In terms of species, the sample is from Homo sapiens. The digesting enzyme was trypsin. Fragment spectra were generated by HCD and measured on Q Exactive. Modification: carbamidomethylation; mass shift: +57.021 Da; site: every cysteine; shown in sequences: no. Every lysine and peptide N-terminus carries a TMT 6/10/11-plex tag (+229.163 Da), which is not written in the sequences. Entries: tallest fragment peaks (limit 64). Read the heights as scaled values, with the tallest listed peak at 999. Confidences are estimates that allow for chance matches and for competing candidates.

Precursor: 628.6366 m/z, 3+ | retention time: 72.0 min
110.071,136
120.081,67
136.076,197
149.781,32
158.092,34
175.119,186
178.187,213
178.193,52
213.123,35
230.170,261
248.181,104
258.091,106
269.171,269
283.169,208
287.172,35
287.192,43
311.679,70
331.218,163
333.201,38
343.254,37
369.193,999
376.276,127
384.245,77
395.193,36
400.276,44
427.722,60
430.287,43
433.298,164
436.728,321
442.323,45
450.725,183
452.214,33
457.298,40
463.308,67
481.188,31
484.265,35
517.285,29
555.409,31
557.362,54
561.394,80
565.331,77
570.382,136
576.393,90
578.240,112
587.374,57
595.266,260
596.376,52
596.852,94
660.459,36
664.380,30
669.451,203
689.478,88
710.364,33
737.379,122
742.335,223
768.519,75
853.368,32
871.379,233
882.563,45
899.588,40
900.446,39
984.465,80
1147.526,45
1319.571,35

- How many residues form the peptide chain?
  Its length is 13 residues.

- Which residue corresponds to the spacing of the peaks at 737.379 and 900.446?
  The residue matching the gap of 163.067 is tyrosine (Y), residue mass 163.063.

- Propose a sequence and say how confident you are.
  - TPHGDYIEFPCYR: almost certain, 99%

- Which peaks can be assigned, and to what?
  m/z 110.071: immonium H
m/z 120.081: immonium F
m/z 136.076: immonium Y
m/z 158.092: y1-NH3+
m/z 175.119: y1+
m/z 230.170: tag ion
m/z 258.091: int PC
m/z 283.169: b3++
m/z 311.679: b4++
m/z 331.218: b1+
m/z 369.193: b5++
m/z 400.276: a2+
m/z 450.725: b6++
m/z 481.188: y3-NH3+
m/z 565.331: b3+
m/z 578.240: y4-NH3+
m/z 595.266: y4+
m/z 737.379: b5+
m/z 742.335: y5+
m/z 853.368: y6-H2O+
m/z 871.379: y6+
m/z 900.446: b6+
m/z 984.465: y7+
m/z 1147.526: y8+
m/z 1319.571: y10+

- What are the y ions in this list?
  y1, y4, y5, y6, y7, y8 and y10.